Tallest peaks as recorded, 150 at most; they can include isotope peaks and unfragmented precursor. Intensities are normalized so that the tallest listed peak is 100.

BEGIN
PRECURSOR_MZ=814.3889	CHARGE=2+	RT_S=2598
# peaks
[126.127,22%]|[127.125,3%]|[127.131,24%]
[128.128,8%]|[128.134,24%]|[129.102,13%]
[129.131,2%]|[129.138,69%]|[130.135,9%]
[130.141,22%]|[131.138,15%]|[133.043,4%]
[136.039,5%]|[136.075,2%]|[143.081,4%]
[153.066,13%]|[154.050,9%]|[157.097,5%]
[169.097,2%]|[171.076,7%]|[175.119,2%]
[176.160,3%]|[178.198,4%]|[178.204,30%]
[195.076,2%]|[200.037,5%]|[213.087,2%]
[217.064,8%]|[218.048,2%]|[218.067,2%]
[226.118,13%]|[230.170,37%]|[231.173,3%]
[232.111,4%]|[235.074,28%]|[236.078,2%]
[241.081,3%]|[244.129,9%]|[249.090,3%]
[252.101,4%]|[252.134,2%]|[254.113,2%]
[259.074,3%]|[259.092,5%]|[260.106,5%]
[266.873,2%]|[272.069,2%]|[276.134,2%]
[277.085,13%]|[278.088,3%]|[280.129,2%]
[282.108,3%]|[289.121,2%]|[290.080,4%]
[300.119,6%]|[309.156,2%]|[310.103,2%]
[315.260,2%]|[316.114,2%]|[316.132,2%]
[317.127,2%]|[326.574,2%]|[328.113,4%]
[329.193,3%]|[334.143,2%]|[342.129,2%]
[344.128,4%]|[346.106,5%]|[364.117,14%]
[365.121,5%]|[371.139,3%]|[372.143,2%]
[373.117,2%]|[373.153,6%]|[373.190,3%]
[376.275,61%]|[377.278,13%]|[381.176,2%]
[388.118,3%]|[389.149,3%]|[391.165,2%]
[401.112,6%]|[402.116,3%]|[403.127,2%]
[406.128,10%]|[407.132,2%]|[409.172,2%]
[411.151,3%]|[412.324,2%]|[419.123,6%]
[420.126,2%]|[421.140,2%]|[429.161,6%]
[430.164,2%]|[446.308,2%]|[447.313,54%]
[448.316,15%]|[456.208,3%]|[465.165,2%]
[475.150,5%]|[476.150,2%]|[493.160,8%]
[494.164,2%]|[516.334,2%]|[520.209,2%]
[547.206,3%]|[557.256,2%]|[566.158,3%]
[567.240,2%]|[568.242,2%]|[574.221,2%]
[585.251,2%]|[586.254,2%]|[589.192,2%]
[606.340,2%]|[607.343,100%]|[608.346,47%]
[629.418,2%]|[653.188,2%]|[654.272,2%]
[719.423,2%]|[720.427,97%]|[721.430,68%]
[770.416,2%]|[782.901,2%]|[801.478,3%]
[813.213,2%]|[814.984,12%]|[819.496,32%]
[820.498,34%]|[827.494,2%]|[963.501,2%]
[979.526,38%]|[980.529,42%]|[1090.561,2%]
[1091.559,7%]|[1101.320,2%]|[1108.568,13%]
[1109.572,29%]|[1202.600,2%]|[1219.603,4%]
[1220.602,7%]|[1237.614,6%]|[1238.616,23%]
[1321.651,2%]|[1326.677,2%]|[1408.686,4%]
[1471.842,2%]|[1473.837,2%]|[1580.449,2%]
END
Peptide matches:
- GVSM(+15.99)EEC(+57.02)VLC(+57.02)AK(+229.16), probability 0.99
PTMs: oxidation on M4, carbamidomethylation on C7, carbamidomethylation on C10 and a TMT 6/10/11-plex tag on K12
Formula: C63[13C]4H115N16[15N]O23S3
Monoisotopic mass: 1626.7618 Da
Precursor mass error: +0.9 ppm
Bond coverage: 10 of 11
Taxon: Mus musculus
Measured neutral mass: 1626.763 Da
Order not shown by the fragments: G1-V2
Labelled peaks: 126.127 [tag reporter]; 127.125 [tag reporter]; 127.131 [tag reporter]; 128.128 [tag reporter]; 128.134 [tag reporter]; 129.131 [tag reporter]; 129.138 [tag reporter]; 130.135 [tag reporter]; 130.141 [tag reporter]; 131.138 [tag reporter]; 133.043 [imm. C(cam)]; 157.097 [b2]; 217.064 [internal SM(+15.99)-H2O]; 218.067 [internal SM(+15.99)-H2O 13C]; 226.118 [b3-H2O]; 230.170 [whole tag]; 231.173 [whole tag 13C]; 232.111 [internal C(+57.02)V-CO]; 235.074 [internal SM(+15.99)]; 236.078 [internal SM(+15.99) 13C]; 241.081 [internal EE-H2O]; 244.129 [b3]; 249.090 [internal M(+15.99)E-CO]; 259.074 [internal M(+15.99)E-H2O]; 259.092 [internal EE]; 260.106 [internal C(+57.02)V]; 272.069 [internal EC(+57.02)-H2O]; 277.085 [internal M(+15.99)E]; 278.088 [internal M(+15.99)E 13C]; 290.080 [internal EC(+57.02)]; 316.132 [internal VSM(+15.99)-H2O]; 334.143 [internal VSM(+15.99)]; 346.106 [internal SM(+15.99)E-H2O]; 364.117 [internal SM(+15.99)E]; 365.121 [internal SM(+15.99)E 13C]; 371.139 [internal EC(+57.02)V-H2O]; 373.153 [b4-H2O]; 373.190 [internal C(+57.02)VL]; 376.275 [y1]; 377.278 [y1 13C]; 388.118 [internal M(+15.99)EE-H2O]; 389.149 [internal EC(+57.02)V]; 391.165 [b4]; 401.112 [internal EEC(+57.02)-H2O]; 402.116 [internal EEC(+57.02)-H2O 13C]; 406.128 [internal M(+15.99)EE]; 407.132 [internal M(+15.99)EE 13C]; 419.123 [internal EEC(+57.02)]; 420.126 [internal EEC(+57.02) 13C]; 447.313 [y2]; 448.316 [y2 13C]; 456.208 [b5-CH4SO]; 493.160 [internal SM(+15.99)EE]; 494.164 [internal SM(+15.99)EE 13C]; 520.209 [b5]; 566.158 [internal M(+15.99)EEC(+57.02)]; 585.251 [b6-CH4SO]; 607.343 [y3]; 608.346 [y3 13C]; 720.427 [y4]; 721.430 [y4 13C]; 819.496 [y5]; 979.526 [y6]; 980.529 [y6 13C]; 1090.561 [y7-H2O]; 1108.568 [y7]; 1219.603 [y8-H2O]; 1237.614 [y8]

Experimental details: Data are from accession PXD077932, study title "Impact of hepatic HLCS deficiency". The sample material stems from Mus musculus. Sample conditions: run type: fraction series; material: liver; genotype: Hlcs floxed; time: 24 h fasted; tmt mix: eGFP-injected control and iCre-injected Hlcs liver knockout; fraction: 8. Digested with trypsin. The instrument was Orbitrap Fusion Lumos, and the fragmentation method was HCD.